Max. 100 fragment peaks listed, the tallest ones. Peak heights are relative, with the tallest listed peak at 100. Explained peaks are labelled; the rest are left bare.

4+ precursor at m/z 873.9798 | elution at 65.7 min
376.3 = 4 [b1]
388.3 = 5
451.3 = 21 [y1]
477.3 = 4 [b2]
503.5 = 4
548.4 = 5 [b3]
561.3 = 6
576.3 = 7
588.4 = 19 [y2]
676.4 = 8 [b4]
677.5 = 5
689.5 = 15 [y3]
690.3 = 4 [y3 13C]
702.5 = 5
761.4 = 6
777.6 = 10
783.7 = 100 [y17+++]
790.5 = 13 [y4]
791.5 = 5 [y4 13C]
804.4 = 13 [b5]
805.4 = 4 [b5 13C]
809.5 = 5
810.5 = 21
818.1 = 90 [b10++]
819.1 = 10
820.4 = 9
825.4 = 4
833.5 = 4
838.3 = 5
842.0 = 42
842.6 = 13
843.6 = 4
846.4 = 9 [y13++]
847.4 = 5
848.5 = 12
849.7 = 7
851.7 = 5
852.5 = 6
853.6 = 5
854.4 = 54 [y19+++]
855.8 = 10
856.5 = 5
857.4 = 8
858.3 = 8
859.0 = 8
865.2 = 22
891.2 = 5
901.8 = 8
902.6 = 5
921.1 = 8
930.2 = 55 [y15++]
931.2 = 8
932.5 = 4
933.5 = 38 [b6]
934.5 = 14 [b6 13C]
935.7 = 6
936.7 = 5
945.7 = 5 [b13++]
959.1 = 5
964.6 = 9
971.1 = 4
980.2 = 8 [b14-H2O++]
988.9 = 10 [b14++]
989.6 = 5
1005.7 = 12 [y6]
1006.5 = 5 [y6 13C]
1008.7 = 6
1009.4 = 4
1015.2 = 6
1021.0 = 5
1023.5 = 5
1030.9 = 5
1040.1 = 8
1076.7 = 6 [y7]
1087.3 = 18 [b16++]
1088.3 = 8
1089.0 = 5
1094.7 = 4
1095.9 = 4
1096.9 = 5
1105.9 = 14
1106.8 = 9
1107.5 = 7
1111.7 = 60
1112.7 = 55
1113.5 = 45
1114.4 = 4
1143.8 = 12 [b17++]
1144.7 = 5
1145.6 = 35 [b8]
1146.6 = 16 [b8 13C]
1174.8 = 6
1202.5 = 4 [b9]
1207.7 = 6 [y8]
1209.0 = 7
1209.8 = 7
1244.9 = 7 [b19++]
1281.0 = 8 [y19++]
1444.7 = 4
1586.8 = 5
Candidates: {"(tmtpro)-ATAQQEPDGK(tmtpro)PASSPVIMASQTTHK(tmtpro)": "near certain"}
PTMs: a TMTpro tag on the N-terminus, a TMTpro tag on K10 and a TMTpro tag on K25 | Mass error: +1.1 ppm | Bonds covered: 20 of 24 | Protein match: Coatomer subunit beta' (Copb2, O35142) | Location: 847-871 | Precursor neutral mass: 3491.890 Da | Order taken from the database: P7-D8, P11-A12, P15-V16, S20-Q21

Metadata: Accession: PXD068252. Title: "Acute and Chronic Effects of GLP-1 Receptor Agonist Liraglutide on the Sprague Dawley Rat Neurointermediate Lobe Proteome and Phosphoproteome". Biological source: Rattus norvegicus. Sample conditions: material: neurointermediate lobe of pituitary; strain: Sprague Dawley; fraction: 10. The protease used was trypsin. The measurements used Orbitrap Fusion Lumos as the mass spectrometer and CID for fragmentation. Fragments were measured at unit resolution, so match them within 0.5 m/z.